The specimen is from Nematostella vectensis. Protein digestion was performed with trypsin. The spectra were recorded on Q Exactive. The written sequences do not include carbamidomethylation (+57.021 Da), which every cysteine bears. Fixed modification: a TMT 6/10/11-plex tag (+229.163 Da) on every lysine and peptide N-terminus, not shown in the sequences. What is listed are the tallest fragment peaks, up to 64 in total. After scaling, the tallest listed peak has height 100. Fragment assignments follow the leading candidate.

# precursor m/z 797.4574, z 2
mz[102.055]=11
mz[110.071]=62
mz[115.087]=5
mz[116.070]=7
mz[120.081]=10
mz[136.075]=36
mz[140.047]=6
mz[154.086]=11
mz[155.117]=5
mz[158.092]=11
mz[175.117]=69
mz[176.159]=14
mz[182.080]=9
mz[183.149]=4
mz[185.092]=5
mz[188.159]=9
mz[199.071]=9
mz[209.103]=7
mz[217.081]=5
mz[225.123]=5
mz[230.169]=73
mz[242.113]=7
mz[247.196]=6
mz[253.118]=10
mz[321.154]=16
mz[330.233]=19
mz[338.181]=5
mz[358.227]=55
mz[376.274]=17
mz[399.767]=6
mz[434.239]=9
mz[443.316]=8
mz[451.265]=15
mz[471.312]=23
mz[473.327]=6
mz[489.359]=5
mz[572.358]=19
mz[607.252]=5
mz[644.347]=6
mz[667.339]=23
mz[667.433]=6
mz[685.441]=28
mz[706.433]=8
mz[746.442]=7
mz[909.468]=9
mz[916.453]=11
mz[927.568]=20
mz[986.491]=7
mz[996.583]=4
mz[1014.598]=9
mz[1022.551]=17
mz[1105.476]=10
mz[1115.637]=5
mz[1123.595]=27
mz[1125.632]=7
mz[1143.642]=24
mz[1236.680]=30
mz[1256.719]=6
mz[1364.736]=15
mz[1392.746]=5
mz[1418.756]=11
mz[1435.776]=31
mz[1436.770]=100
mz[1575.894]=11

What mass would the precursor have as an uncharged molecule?
Neutral mass = 2 × (m/z − 1.00728) = 1592.900 Da.

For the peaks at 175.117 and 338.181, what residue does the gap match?
The interval measures 163.064 and matches tyrosine (Y), residue mass 163.063.

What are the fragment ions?
175.117 y1 | 338.181 y2 | 451.265 y3 | 667.339 y5 | 909.468 y7 | 1022.551 y8 | 1123.595 y9 | 1236.680 y10 | 358.227 b1 | 471.312 b2 | 572.358 b3 | 685.441 b4 | 927.568 b6 | 1014.598 b7 | 1143.642 b8 | 1256.719 b9 | 158.092 y1-NH3 | 321.154 y2-NH3 | 434.239 y3-NH3 | 667.433 b4-H2O | 996.583 b7-H2O | 1125.632 b8-H2O | 330.233 a1 | 443.316 a2 | 199.071 ES-H2O internal | 217.081 ES internal | 102.055 imm. E | 136.075 imm. Y | 230.169 tag ion

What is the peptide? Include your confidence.
QLTLLESELYR
Conf.: 99%

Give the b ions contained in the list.
b1, b2, b3, b4, b6, b7, b8 and b9.

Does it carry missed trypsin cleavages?
No site was missed.

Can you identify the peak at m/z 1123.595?
Ion: y9. m/z: 1123.595. Corresponds to the last 9 residues (TLLESELYR), charge 1+.

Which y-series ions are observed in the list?
y1, y2, y3, y5, y7, y8, y9 and y10.